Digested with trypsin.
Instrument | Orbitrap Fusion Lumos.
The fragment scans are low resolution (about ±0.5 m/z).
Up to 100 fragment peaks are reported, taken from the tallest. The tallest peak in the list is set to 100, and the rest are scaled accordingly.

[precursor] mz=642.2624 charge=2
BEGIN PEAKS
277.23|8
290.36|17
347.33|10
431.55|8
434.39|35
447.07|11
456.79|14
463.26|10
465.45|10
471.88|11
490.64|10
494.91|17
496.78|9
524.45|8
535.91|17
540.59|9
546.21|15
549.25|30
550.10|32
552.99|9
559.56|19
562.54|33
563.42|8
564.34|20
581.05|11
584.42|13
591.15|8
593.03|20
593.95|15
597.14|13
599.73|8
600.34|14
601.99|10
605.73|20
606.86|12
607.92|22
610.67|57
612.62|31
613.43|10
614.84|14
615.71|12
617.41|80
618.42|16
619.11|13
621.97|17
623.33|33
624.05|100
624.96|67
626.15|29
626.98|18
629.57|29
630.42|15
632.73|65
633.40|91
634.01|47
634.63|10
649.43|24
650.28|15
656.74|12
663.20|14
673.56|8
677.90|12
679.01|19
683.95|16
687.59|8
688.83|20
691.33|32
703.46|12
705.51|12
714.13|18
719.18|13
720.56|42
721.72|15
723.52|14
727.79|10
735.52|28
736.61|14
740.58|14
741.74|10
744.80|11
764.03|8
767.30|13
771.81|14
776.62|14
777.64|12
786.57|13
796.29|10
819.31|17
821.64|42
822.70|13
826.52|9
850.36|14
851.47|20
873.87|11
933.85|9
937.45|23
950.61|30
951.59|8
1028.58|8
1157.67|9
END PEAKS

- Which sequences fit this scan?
  DAM(+15.99)ETASQSGDR [high]

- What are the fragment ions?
  y2 (290.36), y3 (347.33), y4 (434.39), y5 (562.54), y6 (649.43), y7 (720.56), y8 (821.64), y9 (950.61), b4 (463.26), b5 (564.34), b8 (850.36), b9 (937.45), b6-H2O (617.41), parent-H2O^2+ (633.40), y5 M+1 (563.42), b6-H2O M+1 (618.42), y7 M+1 (721.72), y8 M+1 (822.70), y9 M+1 (951.59)